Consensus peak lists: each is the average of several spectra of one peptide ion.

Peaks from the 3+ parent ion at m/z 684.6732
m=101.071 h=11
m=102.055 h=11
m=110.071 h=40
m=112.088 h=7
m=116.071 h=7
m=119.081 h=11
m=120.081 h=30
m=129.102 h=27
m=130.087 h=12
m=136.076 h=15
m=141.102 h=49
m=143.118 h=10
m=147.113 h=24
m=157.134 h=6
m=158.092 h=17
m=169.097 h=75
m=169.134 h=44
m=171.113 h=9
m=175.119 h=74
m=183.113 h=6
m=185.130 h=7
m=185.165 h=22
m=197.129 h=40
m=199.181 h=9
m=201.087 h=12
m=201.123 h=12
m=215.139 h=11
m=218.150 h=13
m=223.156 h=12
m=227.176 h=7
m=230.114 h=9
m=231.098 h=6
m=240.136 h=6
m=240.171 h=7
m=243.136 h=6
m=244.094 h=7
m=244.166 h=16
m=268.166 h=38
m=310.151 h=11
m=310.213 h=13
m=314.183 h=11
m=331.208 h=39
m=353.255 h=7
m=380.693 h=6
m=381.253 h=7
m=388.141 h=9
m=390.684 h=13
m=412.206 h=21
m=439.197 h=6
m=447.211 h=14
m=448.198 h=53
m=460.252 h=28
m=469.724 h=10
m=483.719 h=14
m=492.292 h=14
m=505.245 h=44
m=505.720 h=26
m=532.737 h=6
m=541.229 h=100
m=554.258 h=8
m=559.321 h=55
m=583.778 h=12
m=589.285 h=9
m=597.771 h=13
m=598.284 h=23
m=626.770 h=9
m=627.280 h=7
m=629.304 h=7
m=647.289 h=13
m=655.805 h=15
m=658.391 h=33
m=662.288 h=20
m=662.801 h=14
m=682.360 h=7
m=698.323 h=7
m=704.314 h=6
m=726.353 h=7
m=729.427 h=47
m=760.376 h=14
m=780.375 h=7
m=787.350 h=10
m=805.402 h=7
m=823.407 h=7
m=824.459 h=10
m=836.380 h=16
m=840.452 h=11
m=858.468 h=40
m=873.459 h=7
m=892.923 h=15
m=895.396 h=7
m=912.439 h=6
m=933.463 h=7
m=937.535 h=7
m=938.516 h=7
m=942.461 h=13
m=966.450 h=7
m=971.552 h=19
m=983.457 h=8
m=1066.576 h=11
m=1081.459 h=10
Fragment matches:
imm E	102.055
imm R-NH3	112.088
imm F	120.081
a2	141.102
y1-NH3	158.092
b2	169.097
y1	175.119
a3	240.171
b3	268.166
PVI internal	310.213
y3-NH3	314.183
y3	331.208
a4	353.255
b4	381.253
y4	460.252
y5	559.321
y6	658.391
y13-H2O 2+	704.314
y7	729.427
b7	780.375
y15 2+	836.380
y8-H2O	840.452
y8	858.468
y16 2+	892.923
b8	895.396
y17-H2O 2+	933.463
y17 2+	942.461
y9	971.552
b10	1081.459
Likeliest peptide: APVIVFDDADIEAVVEGVR with a potassium ion in place of a proton (+37.956 Da) (unlocalised)
Conf.: secure
Protein match: Gamma-aminobutyraldehyde dehydrogenase (patD, P77674) | Residues: 251-269 | Organism: Escherichia coli

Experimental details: organism=Escherichia coli. Fragmentation: HCD.